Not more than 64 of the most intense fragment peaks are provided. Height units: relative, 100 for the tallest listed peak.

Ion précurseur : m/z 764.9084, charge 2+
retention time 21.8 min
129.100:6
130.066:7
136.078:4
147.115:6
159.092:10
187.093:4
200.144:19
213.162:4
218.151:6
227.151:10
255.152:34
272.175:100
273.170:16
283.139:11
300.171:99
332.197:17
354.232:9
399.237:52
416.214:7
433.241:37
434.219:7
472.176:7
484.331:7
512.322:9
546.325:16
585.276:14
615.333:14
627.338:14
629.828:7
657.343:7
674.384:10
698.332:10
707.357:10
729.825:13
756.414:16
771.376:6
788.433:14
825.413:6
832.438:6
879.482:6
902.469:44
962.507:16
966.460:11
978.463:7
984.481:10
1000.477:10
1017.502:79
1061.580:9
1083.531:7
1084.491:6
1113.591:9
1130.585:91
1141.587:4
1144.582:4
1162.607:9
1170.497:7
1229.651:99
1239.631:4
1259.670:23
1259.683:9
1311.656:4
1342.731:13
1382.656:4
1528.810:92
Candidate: WLVLDNNQITNAK 99%
Modified residues: none; Error: -1.5 ppm; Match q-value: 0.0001
Labelled peaks: 147.12 [y1] | 159.09 [imm W] | 213.16 [int(LV)] | 218.15 [y2] | 272.18 [a2] | 300.17 [b2] | 332.20 [y3] | 399.24 [b3] | 416.21 [y4-NH3] | 433.24 [y4] | 472.18 [int(DNNQ)] | 484.33 [a4] | 512.32 [b4] | 546.33 [y5] | 615.33 [y11^2] | 674.38 [y6] | 788.43 [y7] | 902.47 [y8] | 966.46 [b8-NH3] | 1000.48 [y9-NH3] | 1017.50 [y9] | 1130.59 [y10] | 1229.65 [y11] | 1311.66 [b11] | 1342.73 [y12] | 1528.81 [precursor]

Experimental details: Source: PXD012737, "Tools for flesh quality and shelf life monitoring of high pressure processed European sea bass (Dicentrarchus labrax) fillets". The biological material was derived from Dicentrarchus labrax. Experimental condition: run type: pooled QC. Protease: trypsin. MS used: TripleTOF 5600.